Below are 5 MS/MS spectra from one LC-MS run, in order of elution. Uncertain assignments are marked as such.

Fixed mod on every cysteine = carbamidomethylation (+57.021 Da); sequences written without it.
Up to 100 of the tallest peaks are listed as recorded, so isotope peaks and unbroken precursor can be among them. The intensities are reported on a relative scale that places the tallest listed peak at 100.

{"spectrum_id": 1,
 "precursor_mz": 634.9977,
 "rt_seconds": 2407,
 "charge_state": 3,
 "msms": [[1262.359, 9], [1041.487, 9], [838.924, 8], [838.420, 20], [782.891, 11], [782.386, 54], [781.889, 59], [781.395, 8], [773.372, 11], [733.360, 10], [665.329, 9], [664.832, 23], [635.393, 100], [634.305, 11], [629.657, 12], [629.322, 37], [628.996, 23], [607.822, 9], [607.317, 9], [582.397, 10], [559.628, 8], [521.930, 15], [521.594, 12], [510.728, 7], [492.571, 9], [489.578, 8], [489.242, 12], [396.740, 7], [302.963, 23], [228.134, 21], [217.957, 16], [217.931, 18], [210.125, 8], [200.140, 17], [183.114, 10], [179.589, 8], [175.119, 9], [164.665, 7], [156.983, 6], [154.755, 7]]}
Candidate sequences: {"QVLPHDSLPANSQ[+0.9840]PSRR": 0.20, "QVLPHDSLPAN[+0.9840]SQPSRR": 0.20}
Localization is not certain.
Observed mass: 1901.971 Da
Ion assignments under the best match:
175.119,y1
607.317,y11++
664.832,y12++
733.360,y13++
781.889,y14++
521.594,y14+++
228.134,b2
773.372,y14-NH3++
210.125,b2-H2O
200.140,a2
628.996,parent-H2O+++
629.322,parent-NH3+++
521.930,y14+++ 13C
607.822,y11++ 13C
629.657,parent-NH3+++ 13C
665.329,y12++ 13C
782.386,y14++ 13C
782.891,y14++ 13C2

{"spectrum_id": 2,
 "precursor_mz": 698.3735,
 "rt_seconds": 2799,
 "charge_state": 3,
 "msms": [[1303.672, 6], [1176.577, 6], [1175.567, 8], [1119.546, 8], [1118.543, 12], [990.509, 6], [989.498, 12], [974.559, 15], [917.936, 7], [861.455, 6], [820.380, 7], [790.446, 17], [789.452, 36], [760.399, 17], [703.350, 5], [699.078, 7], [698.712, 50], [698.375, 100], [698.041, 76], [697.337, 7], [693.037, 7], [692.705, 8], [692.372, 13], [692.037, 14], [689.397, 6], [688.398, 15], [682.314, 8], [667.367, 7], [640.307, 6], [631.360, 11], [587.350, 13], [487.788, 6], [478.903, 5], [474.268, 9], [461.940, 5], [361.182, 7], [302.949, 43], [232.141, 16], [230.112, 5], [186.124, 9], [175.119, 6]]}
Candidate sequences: {"MSSMTSVQKQSIPVLLEGR isolated at M+2": 0.90}
Calculated mass: 2090.0864 Da; Cleavages seen: 6 of 18; From protein: ATP-dependent DNA helicase DDX31 (DDX31, Q9H8H2); Residues: 251-269; Observed mass: 2092.099 Da (M+2 peak)
Ion assignments:
175.119,y1
232.141,y2
361.182,y3
474.268,y4
587.350,y5
703.350,b13++
692.037,parent-NH3+++
692.372,parent-NH3+++ 13C
692.705,parent-NH3+++ 13C2
693.037,parent-NH3+++ 13C3

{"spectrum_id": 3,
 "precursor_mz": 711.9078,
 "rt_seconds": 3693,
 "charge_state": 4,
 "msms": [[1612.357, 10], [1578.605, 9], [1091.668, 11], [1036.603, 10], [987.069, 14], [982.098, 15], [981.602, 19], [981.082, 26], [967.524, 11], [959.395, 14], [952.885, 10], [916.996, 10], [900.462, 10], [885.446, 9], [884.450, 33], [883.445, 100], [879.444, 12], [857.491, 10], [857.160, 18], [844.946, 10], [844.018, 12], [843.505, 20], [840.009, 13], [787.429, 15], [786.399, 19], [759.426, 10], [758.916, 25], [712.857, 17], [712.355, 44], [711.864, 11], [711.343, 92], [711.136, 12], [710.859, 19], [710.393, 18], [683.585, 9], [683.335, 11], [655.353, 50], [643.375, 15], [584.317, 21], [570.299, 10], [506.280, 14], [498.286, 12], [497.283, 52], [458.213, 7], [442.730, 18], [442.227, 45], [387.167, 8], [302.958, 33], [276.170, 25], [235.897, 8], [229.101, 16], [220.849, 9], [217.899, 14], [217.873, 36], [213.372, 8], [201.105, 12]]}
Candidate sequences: {"KFPGSAALVGAVRKPVVPSVPMASPAPGR isolated at M+1": 0.90}
Calculated mass: 2842.6004 Da; Cleavages seen: 8 of 28; From protein: Death-inducer obliterator 1 (DIDO1, Q9BTC0); Residues: 627-655; Observed mass: 2843.602 Da (M+1 peak)
Ion assignments:
497.283,y5
584.317,y6
655.353,y7
786.399,y8
883.445,y9
442.227,y9++
987.069,y20++
1036.603,y21++
276.170,b2
981.082,b20++
570.299,b6-H2O
201.105,internal PM-CO
229.101,internal PM
442.730,y9++ 13C
498.286,y5 13C
884.450,y9 13C
885.446,y9 13C2

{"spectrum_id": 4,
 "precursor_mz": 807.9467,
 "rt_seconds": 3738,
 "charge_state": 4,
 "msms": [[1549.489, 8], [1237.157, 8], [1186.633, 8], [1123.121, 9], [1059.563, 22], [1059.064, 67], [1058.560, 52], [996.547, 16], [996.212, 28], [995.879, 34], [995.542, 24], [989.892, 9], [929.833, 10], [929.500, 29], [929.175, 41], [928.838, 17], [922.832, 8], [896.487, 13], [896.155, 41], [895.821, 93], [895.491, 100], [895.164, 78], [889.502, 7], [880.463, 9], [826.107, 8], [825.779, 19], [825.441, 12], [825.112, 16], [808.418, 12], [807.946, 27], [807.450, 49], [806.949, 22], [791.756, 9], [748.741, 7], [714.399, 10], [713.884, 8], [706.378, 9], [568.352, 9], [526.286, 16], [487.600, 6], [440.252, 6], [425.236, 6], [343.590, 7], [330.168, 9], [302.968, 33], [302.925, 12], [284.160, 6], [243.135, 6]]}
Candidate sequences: {"ELSLTPITGAKPSATGYLGSVAAKRPLQEDR isolated at M+2": 0.90}
Calculated mass: 3225.7357 Da; Cleavages seen: 10 of 30; From protein: Protein Wiz (WIZ, O95785); Residues: 1333-1363; Observed mass: 3227.758 Da (M+2 peak)
Ion assignments:
713.884,y13++
880.463,y16++
1058.560,y20++
748.741,y21+++
1186.633,y23++
1237.157,y24++
825.112,y24+++
895.164,y26+++
928.838,y27+++
995.542,y29+++
243.135,b2
330.168,b3
425.236,b4-H2O
526.286,b5-H2O
440.252,internal PITGA
825.441,y24+++ 13C
825.779,y24+++ 13C2
826.107,y24+++ 13C3
895.491,y26+++ 13C
895.821,y26+++ 13C2
896.155,y26+++ 13C3
929.175,y27+++ 13C
995.879,y29+++ 13C
996.212,y29+++ 13C2
996.547,y29+++ 13C3
1059.064,y20++ 13C
1059.563,y20++ 13C2

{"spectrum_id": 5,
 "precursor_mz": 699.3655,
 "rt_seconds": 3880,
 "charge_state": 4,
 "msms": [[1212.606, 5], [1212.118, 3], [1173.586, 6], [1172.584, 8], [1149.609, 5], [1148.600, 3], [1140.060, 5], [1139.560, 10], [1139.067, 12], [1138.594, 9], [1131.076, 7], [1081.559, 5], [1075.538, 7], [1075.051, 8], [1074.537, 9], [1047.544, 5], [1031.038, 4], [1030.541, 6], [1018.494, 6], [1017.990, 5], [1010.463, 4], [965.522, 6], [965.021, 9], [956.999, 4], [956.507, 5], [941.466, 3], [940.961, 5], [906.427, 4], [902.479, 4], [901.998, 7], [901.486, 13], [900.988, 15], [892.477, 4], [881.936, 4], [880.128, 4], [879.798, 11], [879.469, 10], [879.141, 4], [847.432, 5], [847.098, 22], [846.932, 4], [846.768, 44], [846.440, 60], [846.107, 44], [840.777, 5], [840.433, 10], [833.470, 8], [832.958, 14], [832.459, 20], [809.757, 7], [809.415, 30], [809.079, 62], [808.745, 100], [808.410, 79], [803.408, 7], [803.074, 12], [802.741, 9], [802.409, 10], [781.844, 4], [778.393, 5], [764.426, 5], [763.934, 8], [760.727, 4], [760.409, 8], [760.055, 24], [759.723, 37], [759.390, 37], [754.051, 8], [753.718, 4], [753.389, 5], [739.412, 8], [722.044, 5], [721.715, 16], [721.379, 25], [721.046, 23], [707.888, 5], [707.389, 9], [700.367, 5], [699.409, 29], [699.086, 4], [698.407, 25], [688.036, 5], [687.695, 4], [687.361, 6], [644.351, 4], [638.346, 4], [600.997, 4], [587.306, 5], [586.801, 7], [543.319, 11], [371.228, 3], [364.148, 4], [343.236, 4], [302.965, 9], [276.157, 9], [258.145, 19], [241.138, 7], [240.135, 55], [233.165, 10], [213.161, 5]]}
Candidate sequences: {"ASVLFDTMQHHLALNRDLSTPGLEK isolated at M+1": 0.99}
Calculated mass: 2792.4279 Da; Cleavages seen: 15 of 24; From protein: Microtubule-associated protein 1B (MAP1B, P46821); Residues: 1834-1858; Observed mass: 2793.433 Da (M+1 peak)
Ion assignments:
276.157,y2
543.319,y5
644.351,y6
707.389,y13++
763.934,y14++
832.459,y15++
900.988,y16++
600.997,y16+++
965.021,y17++
1030.541,y18++
687.361,y18+++
721.046,y19+++
1138.594,y20++
759.390,y20+++
1212.118,y21++
808.410,y21+++
846.107,y22+++
879.141,y23+++
258.145,b3
371.228,b4
802.409,b22+++
892.477,y16-NH3++
956.507,y17-NH3++
240.135,b3-H2O
343.236,a4
213.161,internal VL
364.148,internal FDT
241.138,b3-H2O 13C
687.695,y18+++ 13C
688.036,y18+++ 13C2
707.888,y13++ 13C
721.379,y19+++ 13C
721.715,y19+++ 13C2
722.044,y19+++ 13C3
759.723,y20+++ 13C
760.055,y20+++ 13C2
802.741,b22+++ 13C
803.074,b22+++ 13C2
803.408,b22+++ 13C3
808.745,y21+++ 13C
809.079,y21+++ 13C2
809.415,y21+++ 13C3
832.958,y15++ 13C
846.440,y22+++ 13C
846.768,y22+++ 13C2
847.098,y22+++ 13C3
879.469,y23+++ 13C
879.798,y23+++ 13C2
880.128,y23+++ 13C3
901.486,y16++ 13C
965.522,y17++ 13C
1031.038,y18++ 13C

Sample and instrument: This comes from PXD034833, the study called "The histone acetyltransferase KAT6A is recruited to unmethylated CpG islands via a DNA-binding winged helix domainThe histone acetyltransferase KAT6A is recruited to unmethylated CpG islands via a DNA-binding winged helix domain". The sample comes from Homo sapiens. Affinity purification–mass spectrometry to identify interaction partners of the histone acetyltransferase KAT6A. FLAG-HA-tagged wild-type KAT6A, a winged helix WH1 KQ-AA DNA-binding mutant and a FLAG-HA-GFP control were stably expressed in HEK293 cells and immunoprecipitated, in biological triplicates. Conditions of this sample: strain: HEK293; material: cells; extract: FLAG immunoprecipitation. Proteins were proteolysed with trypsin. Acquisition details: instrument Q Exactive HF, fragmentation HCD.